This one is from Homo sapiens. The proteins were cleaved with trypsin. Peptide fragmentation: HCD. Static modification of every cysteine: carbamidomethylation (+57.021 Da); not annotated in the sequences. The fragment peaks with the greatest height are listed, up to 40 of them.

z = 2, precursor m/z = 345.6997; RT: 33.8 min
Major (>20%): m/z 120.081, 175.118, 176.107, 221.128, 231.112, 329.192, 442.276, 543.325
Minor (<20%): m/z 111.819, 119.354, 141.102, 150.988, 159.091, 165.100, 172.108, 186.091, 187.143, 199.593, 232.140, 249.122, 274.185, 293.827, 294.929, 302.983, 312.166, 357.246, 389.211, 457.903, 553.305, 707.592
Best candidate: FTLPGR - 90%; FTIPGR - 5%
The I/L forms fit the peaks equally well.
Modified residues: none | Elemental formula: C32H51N9O8 | Precursor mass error: -1.8 ppm | Share of listed intensity explained: 80% | Bond coverage: 5 of 5 | Precursor neutral mass: 689.385 Da
Annotation for the leading candidate:
329.19	y3
442.28	y4
120.08	imm F
543.33	y5
221.13	a2
231.11	b2-H2O
175.12	y1
312.17	y3-NH3
249.12	b2
232.14	y2